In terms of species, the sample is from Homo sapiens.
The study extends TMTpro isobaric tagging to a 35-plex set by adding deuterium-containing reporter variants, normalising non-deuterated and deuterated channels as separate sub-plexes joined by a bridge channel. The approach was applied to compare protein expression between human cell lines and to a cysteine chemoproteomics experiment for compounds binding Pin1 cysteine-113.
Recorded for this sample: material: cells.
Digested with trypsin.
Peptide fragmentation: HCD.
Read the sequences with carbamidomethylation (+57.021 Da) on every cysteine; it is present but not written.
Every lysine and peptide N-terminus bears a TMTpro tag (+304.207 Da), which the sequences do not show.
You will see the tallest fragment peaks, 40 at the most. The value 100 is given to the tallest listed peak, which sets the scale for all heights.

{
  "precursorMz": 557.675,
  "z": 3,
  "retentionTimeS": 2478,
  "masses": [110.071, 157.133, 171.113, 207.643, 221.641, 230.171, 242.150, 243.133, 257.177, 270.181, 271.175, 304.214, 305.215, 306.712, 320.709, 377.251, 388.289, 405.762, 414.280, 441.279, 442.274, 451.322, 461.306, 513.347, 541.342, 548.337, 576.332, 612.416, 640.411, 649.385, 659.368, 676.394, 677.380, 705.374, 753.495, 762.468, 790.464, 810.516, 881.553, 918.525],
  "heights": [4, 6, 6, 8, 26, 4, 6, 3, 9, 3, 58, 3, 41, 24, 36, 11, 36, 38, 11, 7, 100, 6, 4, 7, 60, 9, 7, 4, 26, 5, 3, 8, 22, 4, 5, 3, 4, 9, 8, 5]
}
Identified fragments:
451.322  y1 +K
548.337  y2 +N[Ammonia-loss]
677.380  y3 +E
790.464  y4 +I
918.525  y6 +GA
442.274  b1 +H
221.641  b1++
541.342  b2 +V
271.175  b2++
640.411  b3 +V
320.709  b3++
753.495  b4 +L
377.251  b4++
810.516  b5 +G
405.762  b5++
881.553  b6 +A
441.279  b6++
659.368  y3-H2O
414.280  a1
513.347  a2
612.416  a3
171.113  int LG
242.150  int LGA
243.133  int IE
270.181  int VLG
110.071  imm. H
305.215  whole tag
Proposed sequence: HVVLGAIEN[Ammonia-loss]K
Estimated confidence: fair
Next best: n/a
Precursor neutral mass: 1670.003 Da